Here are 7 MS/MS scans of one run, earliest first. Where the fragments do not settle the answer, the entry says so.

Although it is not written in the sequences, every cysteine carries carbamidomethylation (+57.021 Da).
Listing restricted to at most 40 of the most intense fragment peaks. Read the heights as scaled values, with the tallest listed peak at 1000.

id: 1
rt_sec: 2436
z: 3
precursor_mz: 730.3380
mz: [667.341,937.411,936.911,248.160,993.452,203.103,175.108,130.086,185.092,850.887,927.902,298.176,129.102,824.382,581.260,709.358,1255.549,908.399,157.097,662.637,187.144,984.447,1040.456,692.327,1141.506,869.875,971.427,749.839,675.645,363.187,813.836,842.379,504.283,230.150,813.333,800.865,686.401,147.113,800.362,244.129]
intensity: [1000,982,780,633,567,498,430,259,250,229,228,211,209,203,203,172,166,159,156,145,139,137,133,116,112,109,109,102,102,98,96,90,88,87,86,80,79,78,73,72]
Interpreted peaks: y1 = 147.113, y2 = 248.160, y3 = 363.187, y5 = 581.260, y6 = 709.358, y7 = 824.382, y9 = 1040.456, y10 = 1141.506, y11 = 1255.549, y12 2+ = 692.327, y13 2+ = 749.839, y14 2+ = 800.362, y15 2+ = 850.887, y16 2+ = 908.399, y17 2+ = 936.911, y18 2+ = 993.452, y18 3+ = 662.637, b2 = 203.103, y1-H2O = 129.102, y1-NH3 = 130.086, y2-H2O = 230.150, y15-NH3 2+ = 842.379, y17-H2O 2+ = 927.902, y18-H2O 2+ = 984.447, b2-H2O = 185.092, b3-H2O = 298.176, a2 = 175.108, DK internal = 244.129, y14 2+ isotope = 800.865, y17 2+ isotope = 937.411
Candidates, best first:
1) TTIGDTTDKNTTDDKSMDTK at M+1 (prob. 99%)
Matched intensity: 79%; Residues the ladder does not order: T12-D13, S16-M17

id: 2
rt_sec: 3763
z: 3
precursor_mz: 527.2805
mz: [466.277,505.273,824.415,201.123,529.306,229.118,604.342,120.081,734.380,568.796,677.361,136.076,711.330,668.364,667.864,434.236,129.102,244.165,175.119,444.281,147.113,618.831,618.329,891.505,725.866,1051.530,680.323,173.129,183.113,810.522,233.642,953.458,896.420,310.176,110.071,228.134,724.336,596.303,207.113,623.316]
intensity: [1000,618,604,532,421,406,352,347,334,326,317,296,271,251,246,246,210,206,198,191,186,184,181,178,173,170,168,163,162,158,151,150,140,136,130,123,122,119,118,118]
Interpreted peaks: y1 = 175.119, y4 = 466.277, y4 2+ = 233.642, y8 = 891.505
Candidates, best first:
1) ANAGSTSVPTNIPPPR at M+1 (prob. 50%)

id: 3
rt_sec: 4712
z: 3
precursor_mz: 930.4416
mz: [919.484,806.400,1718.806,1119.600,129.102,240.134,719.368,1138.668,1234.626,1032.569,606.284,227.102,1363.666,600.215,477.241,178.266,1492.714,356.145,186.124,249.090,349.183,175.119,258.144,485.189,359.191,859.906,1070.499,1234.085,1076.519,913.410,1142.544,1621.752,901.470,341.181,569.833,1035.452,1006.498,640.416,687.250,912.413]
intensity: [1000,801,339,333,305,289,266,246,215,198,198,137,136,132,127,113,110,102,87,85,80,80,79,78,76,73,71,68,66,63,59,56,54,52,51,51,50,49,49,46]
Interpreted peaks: y1 = 175.119, y3 = 349.183, y4 = 477.241, y5 = 606.284, y6 = 719.368, y7 = 806.400, y8 = 919.484, y9 = 1032.569, y10 = 1119.600, y11 = 1234.626, y12 = 1363.666, y13 = 1492.714, y14 = 1621.752, y15 = 1718.806, y15 2+ = 859.906, y19 2+ = 1076.519, b2 = 258.144, b3 = 359.191, b9 = 1070.499, y8-H2O = 901.470, b2-H2O = 240.134, b3-H2O = 341.181, b9-CH4SO = 1006.498, GK internal = 186.124, PE internal = 227.102, M(ox)T internal = 249.090, PEE internal = 356.145, PEEE internal = 485.189, PEEED internal = 600.215, PEEEDS internal = 687.250
Candidates, best first:
1) EKTMM(ox)TFGKPEEEDSILSLEQSSR at M+1 (prob. 70%)
2) EKTM(ox)MTFGKPEEEDSILSLEQSSR at M+1 (prob. 30%)

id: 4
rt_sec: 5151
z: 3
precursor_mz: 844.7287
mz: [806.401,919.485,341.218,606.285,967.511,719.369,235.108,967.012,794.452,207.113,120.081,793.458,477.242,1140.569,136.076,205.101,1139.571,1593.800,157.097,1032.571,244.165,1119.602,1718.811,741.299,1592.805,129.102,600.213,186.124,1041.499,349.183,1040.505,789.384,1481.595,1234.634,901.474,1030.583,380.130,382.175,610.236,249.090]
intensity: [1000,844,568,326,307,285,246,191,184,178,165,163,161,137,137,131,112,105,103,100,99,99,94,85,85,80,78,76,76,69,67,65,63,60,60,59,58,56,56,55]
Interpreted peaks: y3 = 349.183, y4 = 477.242, y5 = 606.285, y6 = 719.369, y7 = 806.401, y8 = 919.485, y9 = 1032.571, y10 = 1119.602, y11 = 1234.634, y15 = 1718.811, b2 = 249.090, b3 = 380.130, y8-H2O = 901.474, b5-H2O = 610.236, b13-H2O = 1481.595, b13-H2O 2+ = 741.299, GK internal = 186.124, PEEED internal = 600.213, imm F = 120.081
Candidates, best first:
1) TM(ox)MTFGKPEEEDSILSLEQSSR at M+1 (prob. 90%)
2) TMM(ox)TFGKPEEEDSILSLEQSSR at M+1 (prob. 10%)
Matched intensity: 54%; Residues the ladder does not order: T1-M2, T4-K7, P8-E11, S20-R22

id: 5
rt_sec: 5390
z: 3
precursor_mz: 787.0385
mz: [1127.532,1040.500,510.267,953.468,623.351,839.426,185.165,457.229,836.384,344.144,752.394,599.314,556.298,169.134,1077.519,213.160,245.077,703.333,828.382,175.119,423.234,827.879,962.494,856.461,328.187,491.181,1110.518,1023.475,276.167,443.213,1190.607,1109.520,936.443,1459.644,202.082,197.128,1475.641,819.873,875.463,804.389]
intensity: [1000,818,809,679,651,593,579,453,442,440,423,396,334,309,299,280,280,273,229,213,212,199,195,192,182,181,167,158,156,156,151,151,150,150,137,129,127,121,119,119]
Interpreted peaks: y1 = 175.119, y2 = 276.167, y3 = 423.234, y4 = 510.267, y5 = 623.351, y6 = 752.394, y7 = 839.426, y8 = 953.468, y9 = 1040.500, y10 = 1127.532, y13 = 1459.644, y15 2+ = 828.382, b2 = 213.160, b3 = 328.187, b4 = 457.229, b5 = 556.298, b6 = 703.333, y8-NH3 = 936.443, y9-NH3 = 1023.475, y10-H2O = 1109.520, y15-NH3 2+ = 819.873, a2 = 185.165, PV-CO internal = 169.134, PV internal = 197.128, SN internal = 202.082, DE internal = 245.077, DEV internal = 344.144, DEVM(ox) internal = 491.181, y10-H2O isotope = 1110.518
Candidates, best first:
1) VIDEVM(ox)PVSNMSSNSEISFTR at M+1 (prob. 90%)
2) VIDEVMPVSNM(ox)SSNSEISFTR at M+1 (prob. 10%)
Matched intensity: 81%; Residues the ladder does not order: V1-I2, P7-V8, S9-M11

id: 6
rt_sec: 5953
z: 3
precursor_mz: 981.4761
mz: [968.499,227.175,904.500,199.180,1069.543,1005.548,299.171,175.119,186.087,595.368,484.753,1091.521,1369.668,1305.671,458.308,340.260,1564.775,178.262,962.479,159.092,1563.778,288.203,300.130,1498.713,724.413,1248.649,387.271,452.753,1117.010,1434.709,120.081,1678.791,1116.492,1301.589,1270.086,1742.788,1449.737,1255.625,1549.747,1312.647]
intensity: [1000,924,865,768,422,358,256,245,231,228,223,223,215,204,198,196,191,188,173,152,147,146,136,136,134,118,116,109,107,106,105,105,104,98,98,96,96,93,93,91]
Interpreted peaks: y1 = 175.119, y2 = 288.203, y3 = 387.271, y4 = 458.308, y5 = 595.368, y6 = 724.413, y8 = 968.499, y8 2+ = 484.753, y9 = 1069.543, y10 = 1255.625, y11 = 1312.647, y12 = 1369.668, y13 = 1498.713, y15 = 1742.788, y23 2+ = 1301.589, b2 = 227.175, b3 = 340.260, y8-CH4SO = 904.500, y8-CH4SO 2+ = 452.753, y9-CH4SO = 1005.548, y11-CH4SO = 1248.649, y12-CH4SO = 1305.671, y13-CH4SO = 1434.709, y14-CH4SO = 1549.747, y15-CH4SO = 1678.791, a2 = 199.180, AN internal = 186.087, IAN internal = 299.171, ANN internal = 300.130, imm F = 120.081, imm W = 159.092
Candidates, best first:
1) LLIANNANFDIEDEGGWTPM(ox)EHAVLR at M+1 (prob. 98%)
Matched intensity: 86%; Residues the ladder does not order: A4-I11, E12-D13, P19-M20

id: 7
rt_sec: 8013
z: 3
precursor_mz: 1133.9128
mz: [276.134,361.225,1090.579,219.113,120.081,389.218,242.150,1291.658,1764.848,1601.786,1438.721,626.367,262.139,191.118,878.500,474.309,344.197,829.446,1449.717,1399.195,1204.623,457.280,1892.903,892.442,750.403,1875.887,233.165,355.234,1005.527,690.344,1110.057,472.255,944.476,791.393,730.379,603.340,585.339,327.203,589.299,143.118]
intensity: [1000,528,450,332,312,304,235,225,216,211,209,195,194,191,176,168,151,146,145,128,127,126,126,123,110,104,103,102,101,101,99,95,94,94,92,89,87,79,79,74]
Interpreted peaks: y2 = 262.139, y6 = 750.403, y7 = 878.500, y9 = 1090.579, y10 = 1204.623, y11 = 1291.658, y12 = 1438.721, y13 = 1601.786, y14 = 1764.848, y15 = 1892.903, y18 2+ = 1110.057, b2 = 219.113, b3 = 276.134, b4 = 389.218, y15-NH3 = 1875.887, b6-H2O = 585.339, a2 = 191.118, a4 = 361.225, IQ internal = 242.150, INV internal = 327.203, AGLL internal = 355.234, PDKFEL internal = 730.379, imm F = 120.081
Candidates, best first:
1) FAGLLTTTDFINVIQYYFSNPDKFELVDK at M+1 (prob. 95%)
Matched intensity: 73%; Residues the ladder does not order: F1-A2, L5-I11, N12-I14, P21-D22, F24-V27, D28-K29

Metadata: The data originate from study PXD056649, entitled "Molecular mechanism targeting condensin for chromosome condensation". This one is from Saccharomyces cerevisiae. Crosslinking mass spectrometry of recombinant budding yeast proteins to map how the shugoshin Sgo1 binds the condensin subunit Ycg1. Full-length Sgo1 with the condensin holo-complex, and an Sgo1 fragment (350-590) with a Ycg1-Brn1 subcomplex, were crosslinked with BS3 or EDC and the crosslinked bands were digested and analysed. Purified proteins crosslinked with BS3 (or EDC/NHS), resolved by SDS-PAGE, bands reduced, alkylated, digested with GluC plus trypsin or trypsin only; EASY-Spray 50 cm C18 nanoLC, Orbitrap Fusion Lumos, high/high MS and MS2 in Orbitrap. Conditions of this sample: material: recombinant full-length Sgo1 with condensin holo-complex; treatment: BS3 crosslinking; extract: gel band, GluC then trypsin digest. The proteins were cleaved with trypsin. Measurements were performed with Orbitrap Fusion Lumos as the instrument.